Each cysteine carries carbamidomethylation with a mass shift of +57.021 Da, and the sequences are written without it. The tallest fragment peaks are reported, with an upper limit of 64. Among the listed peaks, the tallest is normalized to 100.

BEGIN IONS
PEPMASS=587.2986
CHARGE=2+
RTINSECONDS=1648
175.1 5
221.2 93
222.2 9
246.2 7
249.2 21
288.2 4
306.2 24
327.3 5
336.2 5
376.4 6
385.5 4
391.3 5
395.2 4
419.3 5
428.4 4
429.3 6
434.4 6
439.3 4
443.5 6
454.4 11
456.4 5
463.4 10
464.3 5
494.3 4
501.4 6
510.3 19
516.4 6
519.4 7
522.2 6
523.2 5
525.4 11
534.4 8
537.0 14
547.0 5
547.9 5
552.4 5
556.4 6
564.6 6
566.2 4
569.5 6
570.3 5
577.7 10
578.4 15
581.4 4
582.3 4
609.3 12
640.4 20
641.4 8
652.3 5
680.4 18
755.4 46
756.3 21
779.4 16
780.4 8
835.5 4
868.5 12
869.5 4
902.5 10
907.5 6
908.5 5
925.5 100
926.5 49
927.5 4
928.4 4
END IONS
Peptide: TFGIDGEHAVK (confident, 99%)
Monoisotopic mass: 1172.5826 Da
Bonds covered: 7 of 10
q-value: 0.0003
Neutral mass: 1172.583 Da
Residues whose order the peaks leave open: G6-E7, H8-A9, V10-K11
Peak assignments: y9 = 925.5; a2 = 221.2; y9 isotope = 926.5; y7 = 755.4; b3 = 306.2; b2 = 249.2; y7 isotope = 756.3; y6 = 640.4; p-H2O++ = 578.4; y10++ = 537.0; y8 = 868.5; y4 = 454.4; y9++ = 463.4; y6 isotope = 641.4; b5 = 534.4; y2 = 246.2; b5-H2O = 516.4; y9-H2O = 907.5; a4 = 391.3; b4 = 419.3; b3-H2O = 288.2; y8 isotope = 869.5

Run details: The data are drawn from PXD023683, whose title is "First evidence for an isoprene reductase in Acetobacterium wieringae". An anaerobic enrichment culture dominated by Acetobacterium wieringae (with a minor Comamonas sp.) was grown on H2/bicarbonate with or without isoprene to find proteins involved in isoprene reduction to methylbutene. Label-free comparative metaproteomics of replicate cultures from both conditions was combined with metagenome-assembled genomes. Recorded for this sample: organism: enrichment culture (Acetobacterium wieringae and Comamonas sp.); material: cells; medium: H2/bicarbonate minimal medium; treatment: isoprene; time: 10 days. The peptides come from proteins digested with trypsin. Fragmentation by HCD; spectra measured on Orbitrap Fusion Lumos. Expect fragment mass errors of up to 0.5 m/z.